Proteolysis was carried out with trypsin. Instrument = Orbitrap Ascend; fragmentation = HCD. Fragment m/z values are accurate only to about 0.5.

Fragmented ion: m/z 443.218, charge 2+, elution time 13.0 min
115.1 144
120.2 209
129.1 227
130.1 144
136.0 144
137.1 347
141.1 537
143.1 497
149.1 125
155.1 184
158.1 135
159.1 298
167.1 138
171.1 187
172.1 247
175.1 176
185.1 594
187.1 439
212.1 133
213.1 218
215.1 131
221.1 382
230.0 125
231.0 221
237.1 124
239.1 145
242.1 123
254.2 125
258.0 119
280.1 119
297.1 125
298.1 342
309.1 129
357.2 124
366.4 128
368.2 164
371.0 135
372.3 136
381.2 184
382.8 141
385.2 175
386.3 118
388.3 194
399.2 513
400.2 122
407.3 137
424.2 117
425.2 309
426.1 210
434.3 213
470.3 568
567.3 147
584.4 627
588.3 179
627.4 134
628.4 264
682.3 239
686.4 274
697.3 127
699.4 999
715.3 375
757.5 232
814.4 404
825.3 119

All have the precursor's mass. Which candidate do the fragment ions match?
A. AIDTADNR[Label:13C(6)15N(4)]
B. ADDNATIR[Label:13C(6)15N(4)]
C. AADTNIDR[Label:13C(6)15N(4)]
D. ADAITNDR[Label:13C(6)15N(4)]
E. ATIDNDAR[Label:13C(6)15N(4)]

B
Matched fragment ions of the b and y series: 3 for A, 10 for B, 7 for C, 8 for D and 5 for E.

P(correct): 99%
Assigned peaks: 185.1 = y1 +R[Label:13C(6)15N(4)], 298.1 = y2 +I, 399.2 = y3 +T, 470.3 = y4 +A, 584.4 = y5 +N, 699.4 = y6 +D, 814.4 = y7 +D, 187.1 = b2 +AD, 588.3 = b6, 167.1 = y1-H2O, 381.2 = y3-H2O, 567.3 = y5-NH3, 682.3 = y6-NH3, 159.1 = a2, 434.3 = precursor-H2O++, 400.2 = y3 isotope